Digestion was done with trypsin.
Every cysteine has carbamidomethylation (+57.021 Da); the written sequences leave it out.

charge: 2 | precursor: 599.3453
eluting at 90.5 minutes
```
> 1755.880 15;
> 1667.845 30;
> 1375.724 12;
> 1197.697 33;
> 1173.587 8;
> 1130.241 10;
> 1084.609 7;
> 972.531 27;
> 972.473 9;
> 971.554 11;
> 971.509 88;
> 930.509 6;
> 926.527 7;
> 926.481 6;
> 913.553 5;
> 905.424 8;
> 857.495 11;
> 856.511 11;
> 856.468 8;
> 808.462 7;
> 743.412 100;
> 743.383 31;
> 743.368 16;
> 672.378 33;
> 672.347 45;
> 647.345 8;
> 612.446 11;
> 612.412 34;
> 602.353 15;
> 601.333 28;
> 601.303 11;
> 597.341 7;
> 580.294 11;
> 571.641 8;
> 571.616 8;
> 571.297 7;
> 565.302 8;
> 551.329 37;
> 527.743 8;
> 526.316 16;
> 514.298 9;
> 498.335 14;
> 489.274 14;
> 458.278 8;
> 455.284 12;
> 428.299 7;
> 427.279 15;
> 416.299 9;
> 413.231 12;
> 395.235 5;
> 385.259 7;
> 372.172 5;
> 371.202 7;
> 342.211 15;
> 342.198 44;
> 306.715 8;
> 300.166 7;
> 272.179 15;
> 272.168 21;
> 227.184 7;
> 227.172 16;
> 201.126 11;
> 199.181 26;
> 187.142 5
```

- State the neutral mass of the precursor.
  That works out to 1196.676 Da: (m/z − 1.00728) × 2.

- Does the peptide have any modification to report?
  Negative.

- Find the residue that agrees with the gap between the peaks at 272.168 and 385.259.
  The residue mass of leucine or isoleucine (L/I) is 113.084, which matches the gap of 113.091.

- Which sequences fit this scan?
  LLDIAASEIPR
Confidence: 0.99
Close rivals: none close

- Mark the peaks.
  199.181 -> a_2, 227.172 -> b_2, 272.168 -> y_2, 342.198 -> b_3, 385.259 -> y_3, 455.284 -> b_4, 514.298 -> y_4, 526.316 -> b_5, 601.333 -> y_5, 672.378 -> y_6, 743.412 -> y_7, 926.527 -> b_9, 971.509 -> y_9, 1084.609 -> y_10

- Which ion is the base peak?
  m/z 743.412 is identified as y_7, representing the last 7 residues (AASEIPR), charge 1+.

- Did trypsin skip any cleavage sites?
  There are none.

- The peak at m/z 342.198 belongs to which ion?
  m/z 342.198 is labelled b_3, which refers to the first 3 residues (LLD), charge 1+.

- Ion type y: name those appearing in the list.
  y2, y3, y4, y5, y6, y7, y9 and y10.